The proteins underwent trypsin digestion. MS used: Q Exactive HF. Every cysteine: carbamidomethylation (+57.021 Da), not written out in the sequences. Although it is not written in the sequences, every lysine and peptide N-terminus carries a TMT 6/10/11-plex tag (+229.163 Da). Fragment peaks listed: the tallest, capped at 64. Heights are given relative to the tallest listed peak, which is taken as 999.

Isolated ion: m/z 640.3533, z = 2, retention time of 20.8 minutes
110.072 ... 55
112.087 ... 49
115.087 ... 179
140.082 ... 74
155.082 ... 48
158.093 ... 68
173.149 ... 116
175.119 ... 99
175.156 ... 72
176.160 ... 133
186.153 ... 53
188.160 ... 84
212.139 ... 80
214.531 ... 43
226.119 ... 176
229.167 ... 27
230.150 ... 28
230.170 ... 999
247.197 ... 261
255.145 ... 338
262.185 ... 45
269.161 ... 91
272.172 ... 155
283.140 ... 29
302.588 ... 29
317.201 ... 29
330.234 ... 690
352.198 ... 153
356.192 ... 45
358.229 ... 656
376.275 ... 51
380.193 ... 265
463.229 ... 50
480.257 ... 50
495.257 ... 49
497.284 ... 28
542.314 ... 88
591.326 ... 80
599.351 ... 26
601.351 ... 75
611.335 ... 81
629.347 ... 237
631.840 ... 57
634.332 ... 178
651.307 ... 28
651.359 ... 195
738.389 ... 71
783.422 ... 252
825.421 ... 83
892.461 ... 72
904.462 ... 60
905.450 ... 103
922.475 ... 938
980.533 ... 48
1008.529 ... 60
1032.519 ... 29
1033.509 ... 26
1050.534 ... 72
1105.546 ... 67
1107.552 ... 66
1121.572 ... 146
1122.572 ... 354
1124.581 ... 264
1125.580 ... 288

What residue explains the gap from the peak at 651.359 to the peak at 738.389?
Spacing 87.030 -> serine (S), residue mass 87.032.

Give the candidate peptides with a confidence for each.
QPSSPGPQPR
Match confidence: 0.99

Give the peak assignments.
230.17: intact tag; 922.48: y9; 330.23: a1; 358.23: b1; 255.15: y2-NH3; 380.19: PGPQ internal; 783.42: b6; 629.35: b4; 651.36: y6; 634.33: y6-NH3; 226.12: PQ internal; 272.17: y2; 905.45: y9-NH3; 175.12: y1; 542.31: b3; 825.42: y8; 611.34: b4-H2O; 601.35: a4; 738.39: y7; 158.09: y1-NH3; 904.46: y9-H2O; 1008.53: b8; 631.84: prec-NH3^2+; 480.26: y4-NH3; 112.09: R-NH3 immonium; 980.53: a8; 155.08: PG internal; 283.14: GPQ internal; 497.28: y4

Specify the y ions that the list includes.
y1, y2, y4, y6, y7, y8 and y9.

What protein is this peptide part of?
Alpha-1-syntrophin (Snta1, Q61234), residues 192 to 201.